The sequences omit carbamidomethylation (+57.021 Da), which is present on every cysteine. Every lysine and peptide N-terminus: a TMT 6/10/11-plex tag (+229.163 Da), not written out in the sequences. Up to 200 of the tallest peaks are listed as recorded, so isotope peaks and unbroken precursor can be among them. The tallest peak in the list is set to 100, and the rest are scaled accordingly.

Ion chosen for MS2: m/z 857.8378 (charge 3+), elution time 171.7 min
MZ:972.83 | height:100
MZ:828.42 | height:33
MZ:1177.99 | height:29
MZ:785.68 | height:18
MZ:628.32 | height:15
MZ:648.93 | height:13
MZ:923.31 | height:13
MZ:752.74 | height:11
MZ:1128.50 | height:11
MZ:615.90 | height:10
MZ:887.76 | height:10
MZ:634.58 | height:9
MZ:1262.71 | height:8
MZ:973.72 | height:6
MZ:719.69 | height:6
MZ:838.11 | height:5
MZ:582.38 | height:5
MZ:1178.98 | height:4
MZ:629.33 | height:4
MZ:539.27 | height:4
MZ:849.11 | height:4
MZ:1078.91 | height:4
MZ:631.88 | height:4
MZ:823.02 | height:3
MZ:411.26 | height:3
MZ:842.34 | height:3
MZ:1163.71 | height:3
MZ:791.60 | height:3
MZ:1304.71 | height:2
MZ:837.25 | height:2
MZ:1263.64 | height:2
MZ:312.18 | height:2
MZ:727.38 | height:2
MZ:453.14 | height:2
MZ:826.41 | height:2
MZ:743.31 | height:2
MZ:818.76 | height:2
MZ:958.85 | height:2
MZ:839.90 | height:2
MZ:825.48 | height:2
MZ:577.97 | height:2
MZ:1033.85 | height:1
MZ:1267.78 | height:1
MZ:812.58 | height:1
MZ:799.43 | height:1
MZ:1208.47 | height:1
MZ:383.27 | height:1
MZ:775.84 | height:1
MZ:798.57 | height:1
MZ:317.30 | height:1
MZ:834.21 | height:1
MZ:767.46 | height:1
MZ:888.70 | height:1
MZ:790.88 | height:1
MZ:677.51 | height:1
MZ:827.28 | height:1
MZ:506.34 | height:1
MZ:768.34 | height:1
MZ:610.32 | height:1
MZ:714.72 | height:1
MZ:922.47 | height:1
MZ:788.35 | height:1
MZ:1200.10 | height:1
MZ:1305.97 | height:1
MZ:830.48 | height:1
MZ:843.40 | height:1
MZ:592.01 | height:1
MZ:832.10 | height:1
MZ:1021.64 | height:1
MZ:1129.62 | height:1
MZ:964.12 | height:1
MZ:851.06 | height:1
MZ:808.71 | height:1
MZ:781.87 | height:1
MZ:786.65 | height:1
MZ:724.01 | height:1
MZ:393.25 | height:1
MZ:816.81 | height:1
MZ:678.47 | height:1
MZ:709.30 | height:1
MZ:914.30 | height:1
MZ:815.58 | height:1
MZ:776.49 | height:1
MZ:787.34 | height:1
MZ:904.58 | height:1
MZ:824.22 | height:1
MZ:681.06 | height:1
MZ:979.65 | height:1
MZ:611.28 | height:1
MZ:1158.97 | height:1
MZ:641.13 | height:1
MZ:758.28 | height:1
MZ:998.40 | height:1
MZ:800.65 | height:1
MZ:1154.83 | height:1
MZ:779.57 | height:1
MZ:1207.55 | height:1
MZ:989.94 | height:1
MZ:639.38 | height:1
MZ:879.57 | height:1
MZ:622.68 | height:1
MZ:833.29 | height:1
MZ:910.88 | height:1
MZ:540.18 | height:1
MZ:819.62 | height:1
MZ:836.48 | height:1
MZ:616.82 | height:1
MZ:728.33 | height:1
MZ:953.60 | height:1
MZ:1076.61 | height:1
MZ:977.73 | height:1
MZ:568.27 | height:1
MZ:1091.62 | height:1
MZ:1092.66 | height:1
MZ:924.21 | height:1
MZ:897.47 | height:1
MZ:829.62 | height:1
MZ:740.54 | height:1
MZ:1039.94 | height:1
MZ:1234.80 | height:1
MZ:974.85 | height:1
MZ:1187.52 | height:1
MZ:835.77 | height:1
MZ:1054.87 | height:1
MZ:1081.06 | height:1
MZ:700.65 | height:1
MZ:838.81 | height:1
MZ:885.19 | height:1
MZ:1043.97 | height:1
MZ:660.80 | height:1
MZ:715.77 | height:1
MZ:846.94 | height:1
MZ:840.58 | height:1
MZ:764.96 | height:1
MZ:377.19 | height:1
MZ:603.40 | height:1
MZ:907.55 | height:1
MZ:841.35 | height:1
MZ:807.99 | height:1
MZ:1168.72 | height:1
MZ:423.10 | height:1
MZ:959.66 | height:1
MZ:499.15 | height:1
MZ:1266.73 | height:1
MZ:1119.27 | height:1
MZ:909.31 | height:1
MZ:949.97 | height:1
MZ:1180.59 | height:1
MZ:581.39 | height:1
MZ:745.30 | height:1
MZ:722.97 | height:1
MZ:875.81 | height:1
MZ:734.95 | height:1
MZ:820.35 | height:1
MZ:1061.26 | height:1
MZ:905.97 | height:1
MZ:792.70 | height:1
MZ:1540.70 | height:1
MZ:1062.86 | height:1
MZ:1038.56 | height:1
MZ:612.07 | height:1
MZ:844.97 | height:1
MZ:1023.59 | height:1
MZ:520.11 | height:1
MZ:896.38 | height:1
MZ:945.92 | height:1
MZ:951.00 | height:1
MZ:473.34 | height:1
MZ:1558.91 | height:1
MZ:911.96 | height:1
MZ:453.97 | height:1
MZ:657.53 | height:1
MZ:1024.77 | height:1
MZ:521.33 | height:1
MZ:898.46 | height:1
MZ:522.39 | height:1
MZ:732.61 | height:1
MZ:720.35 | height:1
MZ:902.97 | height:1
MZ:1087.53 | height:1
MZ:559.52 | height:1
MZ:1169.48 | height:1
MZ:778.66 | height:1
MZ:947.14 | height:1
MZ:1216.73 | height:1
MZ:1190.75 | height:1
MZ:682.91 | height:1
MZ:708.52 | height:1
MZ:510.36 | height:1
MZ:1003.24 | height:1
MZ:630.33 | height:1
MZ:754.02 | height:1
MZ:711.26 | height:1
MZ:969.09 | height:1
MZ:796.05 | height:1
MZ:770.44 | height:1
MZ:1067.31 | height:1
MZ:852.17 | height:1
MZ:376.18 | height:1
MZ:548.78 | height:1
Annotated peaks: 972.83: b_14++; 828.42: b_19+++; 1177.99: b_18++; 785.68: b_18+++; 628.32: y_6+; 648.93: b_14+++; 923.31: b_13++; 752.74: b_17+++; 1128.50: b_17++; 615.90: b_13+++; 887.76: b_12++; 634.58: b_7++; 719.69: b_16+++; 838.11: b_11++; 629.33: y_6+ iso1; 1078.91: b_16++; 1304.71: y_13+; 727.38: y_7+; 728.33: y_7+ iso1
Rank 1: YLPGHKLPPNVVAVPDVVQA (confident)
Chemical formula: C115[13C]8H197N27[15N]2O30
Monoisotopic mass: 2570.4990 Da
Share of listed intensity explained: 64%
Cleavages seen: 9 of 19
Organism: Rattus norvegicus
Specificity: one end was not made by the enzyme

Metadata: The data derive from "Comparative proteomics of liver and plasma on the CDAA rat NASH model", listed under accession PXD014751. Material from Rattus norvegicus was analysed. Conditions of this sample: strain: Han Wistar (RjHan:WI); time: 12 weeks on diet; diet: CDAA and CSAA animals mixed in one TMT plex. Protease used: trypsin. Instrument and fragmentation method: Orbitrap Fusion Lumos, CID. The fragment scans are low resolution (about ±0.5 m/z).